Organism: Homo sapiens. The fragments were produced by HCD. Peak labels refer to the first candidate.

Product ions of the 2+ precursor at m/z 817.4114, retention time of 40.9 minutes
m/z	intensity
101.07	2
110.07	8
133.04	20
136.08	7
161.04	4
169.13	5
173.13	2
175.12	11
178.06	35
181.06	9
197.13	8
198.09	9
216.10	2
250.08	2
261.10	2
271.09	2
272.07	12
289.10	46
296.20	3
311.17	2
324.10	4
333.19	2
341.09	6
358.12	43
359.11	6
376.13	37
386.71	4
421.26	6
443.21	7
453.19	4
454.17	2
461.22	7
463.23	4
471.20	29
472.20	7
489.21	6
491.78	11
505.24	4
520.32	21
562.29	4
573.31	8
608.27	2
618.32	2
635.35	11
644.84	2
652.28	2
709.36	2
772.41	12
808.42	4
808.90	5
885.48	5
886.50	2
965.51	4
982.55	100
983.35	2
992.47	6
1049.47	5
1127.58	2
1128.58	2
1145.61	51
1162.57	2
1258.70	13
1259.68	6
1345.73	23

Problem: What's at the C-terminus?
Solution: Arginine, written R.

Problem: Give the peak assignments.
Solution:
101.07	imm. Q
110.07	imm. H
133.04	a1
136.08	imm. Y
175.12	y1
198.09	int(QS-18)
216.10	int(QS)
261.10	a2
271.09	b2-18
272.07	b2-17
289.10	b2
358.12	b3-18
376.13	b3
386.71	y6^2
421.26	y3
461.22	a4
463.23	int(PLHD)
471.20	b4-18
489.21	b4
491.78	y8^2
520.32	y4
562.29	int(PLHDV)
573.31	y9^2
635.35	y5
652.28	b5
772.41	y6
808.90	prec-17^2
965.51	y8-17
982.55	y8
1128.58	y9-17
1145.61	y9
1258.70	y10
1345.73	y11

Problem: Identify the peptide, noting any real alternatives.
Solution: C[Carbamidomethyl]QSIYPLHDVFVR
P(correct): 0.99

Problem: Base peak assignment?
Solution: The identity of the m/z 982.55 peak is y8: the last 8 residues (PLHDVFVR), charge 1+.

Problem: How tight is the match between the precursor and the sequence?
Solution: The calculated value is m/z 817.4114, and the resulting error is 0.0 ppm.